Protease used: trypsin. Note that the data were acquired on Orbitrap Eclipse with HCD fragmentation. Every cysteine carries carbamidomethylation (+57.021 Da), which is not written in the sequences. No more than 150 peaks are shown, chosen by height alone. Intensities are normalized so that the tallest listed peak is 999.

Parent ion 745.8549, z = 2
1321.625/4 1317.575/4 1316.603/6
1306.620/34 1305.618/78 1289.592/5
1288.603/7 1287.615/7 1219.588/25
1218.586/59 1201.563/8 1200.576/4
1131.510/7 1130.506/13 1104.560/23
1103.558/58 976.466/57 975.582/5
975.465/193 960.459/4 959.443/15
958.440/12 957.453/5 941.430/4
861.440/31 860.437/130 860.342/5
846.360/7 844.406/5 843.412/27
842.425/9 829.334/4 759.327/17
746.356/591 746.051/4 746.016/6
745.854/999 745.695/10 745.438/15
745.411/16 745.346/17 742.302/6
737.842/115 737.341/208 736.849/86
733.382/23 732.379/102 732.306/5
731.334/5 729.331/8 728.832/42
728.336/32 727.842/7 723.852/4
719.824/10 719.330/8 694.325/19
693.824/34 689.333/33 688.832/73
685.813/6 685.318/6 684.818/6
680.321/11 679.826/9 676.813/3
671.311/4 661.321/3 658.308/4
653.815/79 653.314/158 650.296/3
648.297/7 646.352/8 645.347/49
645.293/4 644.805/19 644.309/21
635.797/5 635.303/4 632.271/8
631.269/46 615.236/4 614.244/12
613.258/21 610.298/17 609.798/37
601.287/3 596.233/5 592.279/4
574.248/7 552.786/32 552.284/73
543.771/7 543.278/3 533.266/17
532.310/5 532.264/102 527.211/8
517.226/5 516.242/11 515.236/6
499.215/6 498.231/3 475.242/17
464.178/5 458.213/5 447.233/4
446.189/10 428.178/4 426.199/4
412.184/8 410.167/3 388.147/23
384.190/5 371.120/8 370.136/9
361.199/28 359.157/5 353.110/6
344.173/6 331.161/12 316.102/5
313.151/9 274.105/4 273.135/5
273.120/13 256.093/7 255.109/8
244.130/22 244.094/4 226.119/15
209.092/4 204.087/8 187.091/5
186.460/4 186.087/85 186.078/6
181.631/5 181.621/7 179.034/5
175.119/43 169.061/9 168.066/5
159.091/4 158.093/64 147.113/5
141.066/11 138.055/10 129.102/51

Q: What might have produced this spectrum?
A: NASDKDQSLGNWR - near certain, 99%

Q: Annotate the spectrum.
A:
- precursor^2+, 745.854
- precursor^2+ M+1, 746.356
- precursor-NH3^2+, 737.341
- y8, 975.465
- y11^2+, 653.314
- y7, 860.437
- precursor-NH3^2+ M+1, 737.842
- y4, 532.264
- y6, 732.379
- precursor-H2O^2+, 736.849
- b2, 186.087
- y11^2+ M+1, 653.815
- y11, 1305.618
- y9^2+, 552.284
- y12^2+, 688.832
- a2, 158.093
- y10, 1218.586
- y9, 1103.558
- y8 M+1, 976.466
- y5, 645.347
- b6, 631.269
- y1, 175.119
- y10^2+, 609.798
- y11 M+1, 1306.620
- y12^2+ M+1, 689.333
- y9^2+ M+1, 552.786
- y7 M+1, 861.440
- y2, 361.199
- y7-NH3, 843.412
- y10 M+1, 1219.588
- y6 M+1, 733.382
- y9 M+1, 1104.560
- b4, 388.147
- internal-DK, 244.130
- y11-H2O^2+, 644.309
- b6-H2O, 613.258
- y11-H2O^2+ M+1, 644.805
- y3, 475.242
- y10^2+ M+1, 610.298
- y4 M+1, 533.266
- b7, 759.327
- b9, 959.443
- b11, 1130.506
- b3, 273.120
- internal-SDK, 331.161
- b6-NH3, 614.244
- y8-NH3, 958.440
- b5, 516.242
- y12-NH3^2+, 680.321
- internal-SDKD, 446.189
- internal-SDK-H2O, 313.151
- y12-H2O^2+, 679.826
- y7-H2O, 842.425
- b2-NH3, 169.061
- b4-H2O, 370.136
- b3-H2O, 255.109
- y5 M+1, 646.352
- b6 M+1, 632.271
- y10-NH3, 1201.563
- b4-NH3, 371.120
- y9-NH3^2+, 543.771
- b8, 846.360
- b3-NH3, 256.093
- y11-NH3, 1288.603
- y11-H2O, 1287.615
- b11 M+1, 1131.510
- b7-NH3, 742.302
- y2-NH3, 344.173
- b5-NH3, 499.215
- y4-NH3, 515.236
- internal-DKD, 359.157
- a7, 731.334
- y8-H2O, 957.453
- b2 M+1, 187.091
- y3-NH3, 458.213
- internal-ASD, 274.105
- b8-NH3, 829.334
- imm. W, 159.091
- b9-H2O, 941.430
- y10-H2O, 1200.576
- internal-DQ, 244.094
- y9-H2O^2+, 543.278
- b5-H2O, 498.231
- y10-NH3^2+, 601.287

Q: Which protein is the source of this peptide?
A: Lamin-B2 (Lmnb2, A0A9J7G319), residues 524 to 536; number of other genes with the same peptide: 3.

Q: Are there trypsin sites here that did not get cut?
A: The missed-cleavage count is 1, with no cut after K5.

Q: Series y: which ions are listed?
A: y1, y2, y3, y4, y5, y6, y7, y8, y9, y10, y11 and y12.